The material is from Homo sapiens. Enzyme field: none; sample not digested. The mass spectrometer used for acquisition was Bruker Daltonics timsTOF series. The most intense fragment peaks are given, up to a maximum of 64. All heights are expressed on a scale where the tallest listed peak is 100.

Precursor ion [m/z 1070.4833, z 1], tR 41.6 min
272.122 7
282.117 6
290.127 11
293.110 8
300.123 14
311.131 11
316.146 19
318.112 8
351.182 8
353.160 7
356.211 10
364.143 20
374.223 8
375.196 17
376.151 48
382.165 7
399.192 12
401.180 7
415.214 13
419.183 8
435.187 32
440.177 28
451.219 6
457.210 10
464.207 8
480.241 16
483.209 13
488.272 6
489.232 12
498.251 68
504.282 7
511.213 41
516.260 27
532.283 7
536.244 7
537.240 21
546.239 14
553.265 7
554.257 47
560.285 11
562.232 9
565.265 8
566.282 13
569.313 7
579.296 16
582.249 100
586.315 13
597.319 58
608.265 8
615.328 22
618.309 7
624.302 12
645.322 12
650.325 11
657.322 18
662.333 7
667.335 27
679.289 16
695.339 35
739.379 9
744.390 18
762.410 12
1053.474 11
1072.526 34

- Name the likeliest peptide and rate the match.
  FYEAAIPEM
Estimated confidence: 99%
Not ruled out: n/a

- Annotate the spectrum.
  internal EAA = 272.122; b2 = 311.131; internal YEA = 364.143; y3 = 376.151; internal YEAA = 435.187; b3 = 440.177; y4 = 489.232; b4 = 511.213; a5 = 554.257; b5 = 582.249; a6 = 667.335; b6 = 695.339

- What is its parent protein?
  Activating signal cointegrator 1 complex subunit 2 (ASCC2, Q9H1I8), residues 282 to 290.